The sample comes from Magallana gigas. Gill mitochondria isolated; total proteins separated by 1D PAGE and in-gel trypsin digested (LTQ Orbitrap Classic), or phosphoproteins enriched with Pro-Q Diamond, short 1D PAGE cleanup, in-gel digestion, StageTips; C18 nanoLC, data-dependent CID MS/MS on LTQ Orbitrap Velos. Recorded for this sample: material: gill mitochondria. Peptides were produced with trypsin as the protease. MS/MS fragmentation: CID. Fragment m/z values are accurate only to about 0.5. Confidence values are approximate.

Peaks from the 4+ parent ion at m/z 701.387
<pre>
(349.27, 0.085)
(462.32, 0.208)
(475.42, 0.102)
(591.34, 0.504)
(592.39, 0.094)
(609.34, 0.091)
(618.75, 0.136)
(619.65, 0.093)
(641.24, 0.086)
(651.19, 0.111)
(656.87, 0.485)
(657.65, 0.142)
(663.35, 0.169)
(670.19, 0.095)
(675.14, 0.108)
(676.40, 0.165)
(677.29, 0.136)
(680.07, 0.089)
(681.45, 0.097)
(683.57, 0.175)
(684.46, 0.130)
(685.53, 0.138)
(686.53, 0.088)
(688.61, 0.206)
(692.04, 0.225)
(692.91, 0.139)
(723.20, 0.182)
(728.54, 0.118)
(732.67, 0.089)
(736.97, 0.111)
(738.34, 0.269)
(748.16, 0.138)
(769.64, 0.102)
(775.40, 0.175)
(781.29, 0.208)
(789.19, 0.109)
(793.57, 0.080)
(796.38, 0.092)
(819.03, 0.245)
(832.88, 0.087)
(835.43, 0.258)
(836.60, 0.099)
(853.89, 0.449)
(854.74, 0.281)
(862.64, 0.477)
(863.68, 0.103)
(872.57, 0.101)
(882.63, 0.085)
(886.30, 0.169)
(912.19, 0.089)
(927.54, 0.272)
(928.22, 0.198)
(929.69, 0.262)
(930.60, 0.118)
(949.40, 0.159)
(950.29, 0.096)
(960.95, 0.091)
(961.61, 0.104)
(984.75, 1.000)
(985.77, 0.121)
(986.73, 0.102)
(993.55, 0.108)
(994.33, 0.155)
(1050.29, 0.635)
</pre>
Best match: IKGILDEIVEKLPEEFNMIEIMAK (90%)
Molecular formula: C127H212N28O38S2; Calculated monoisotopic mass: 2801.4959 Da; Share of listed intensity explained: 44%; Measured neutral mass: 2801.519 Da; Order not shown by the fragments: I1-I8, V9-L12, P13-E15, A23-K24
Marked peaks:
y3	349.27
y4	462.32
y5	591.34
y5 iso1	592.39
b17^3+	656.87
b12^2+	676.40
y7	835.43
y7 iso1	836.60
b15^2+	853.89
b22^3+	862.64
b8	882.63
b16^2+	927.54
y8	949.40
y8 iso1	950.29
y16^2+	960.95
b17^2+	984.75
b18^2+	1050.29